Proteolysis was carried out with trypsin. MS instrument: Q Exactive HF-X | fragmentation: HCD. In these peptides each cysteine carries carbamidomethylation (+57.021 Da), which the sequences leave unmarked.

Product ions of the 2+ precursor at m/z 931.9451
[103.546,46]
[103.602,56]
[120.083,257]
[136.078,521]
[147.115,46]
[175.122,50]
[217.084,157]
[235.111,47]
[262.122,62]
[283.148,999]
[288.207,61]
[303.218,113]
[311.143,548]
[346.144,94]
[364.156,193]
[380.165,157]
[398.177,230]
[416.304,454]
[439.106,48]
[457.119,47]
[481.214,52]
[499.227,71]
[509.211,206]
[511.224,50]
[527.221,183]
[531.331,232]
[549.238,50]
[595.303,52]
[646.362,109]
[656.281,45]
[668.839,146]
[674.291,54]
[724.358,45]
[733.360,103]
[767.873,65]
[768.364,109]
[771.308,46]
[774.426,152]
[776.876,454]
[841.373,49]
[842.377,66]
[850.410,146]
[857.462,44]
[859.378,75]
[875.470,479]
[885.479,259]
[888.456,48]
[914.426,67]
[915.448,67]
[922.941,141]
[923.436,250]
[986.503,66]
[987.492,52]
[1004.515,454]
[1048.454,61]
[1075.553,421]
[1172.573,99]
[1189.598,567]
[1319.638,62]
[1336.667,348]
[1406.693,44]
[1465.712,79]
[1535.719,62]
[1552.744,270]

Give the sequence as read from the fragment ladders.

Precursor: m/z 931.9451; charge: 2+; neutral mass: 1861.876 Da.

Series: y; read from: C-terminus; start: water plus a proton (19.018):
y1 147.115: +128.097 = K
y2 303.218: +156.103 = R
y3 416.304: +113.086 = L/I
y4 531.331: +115.027 = D
y5 646.362: +115.031 = D
y6 774.426: +128.064 = Q
y7 875.470: +101.044 = T
y8 1004.515: +129.045 = E
y9 1075.553: +71.038 = A
y10 1189.598: +114.045 = N
y11 1336.667: +147.069 = F
y12 1465.712: +129.045 = E
y13 1552.744: +87.032 = S
From: last y ion; to: whole peptide (MH+); difference: 310.14 = a mass that would fit F + Y

Take a proton (1.007) as the start and read the b series from the N-terminus:
b2 311.143: +310.136 = a mass that would fit F + Y
b3 398.177: +87.034 = S
b4 527.221: +129.044 = E
b5 674.291: +147.070 = F
b7 859.378: +185.087 = a mass that would fit A + N, or G + Q

These steps get as far as [310.136]SEFNAETQDDLRK, leaving the gaps open. I and L are not distinguished.

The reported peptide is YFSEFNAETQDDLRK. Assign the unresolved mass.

YF weighs 310.132, for the gap of 310.136.
Peptide mass: 1861.848 Da (calculated).

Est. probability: 99%
Peak annotations: imm(F) (120.083), imm(Y) (136.078), y1 (147.115), int SE (217.084), int FS (235.111), int FN (262.122), a2 (283.148), y2 (303.218), b2 (311.143), int FSE-H2O (346.144), int FSE (364.156), b3-H2O (380.165), b3 (398.177), y3 (416.304), a4 (499.227), b4-H2O (509.211), int FSEF (511.224), b4 (527.221), y4 (531.331), y10++ (595.303), y5 (646.362), b5-H2O (656.281), y11++ (668.839), b5 (674.291), y12-H2O++ (724.358), y12++ (733.360), y13-H2O++ (767.873), y13-NH3++ (768.364), b6-NH3 (771.308), y6 (774.426), y13++ (776.876), y14++ (850.410), y7-H2O (857.462), b7 (859.378), y7 (875.470), precursor-H2O++ (922.941), precursor-NH3++ (923.436), y8-H2O (986.503), y8-NH3 (987.492), y8 (1004.515), y9 (1075.553), y10-NH3 (1172.573), y10 (1189.598), y11-NH3 (1319.638), y11 (1336.667), y12 (1465.712), y13-NH3 (1535.719), y13 (1552.744)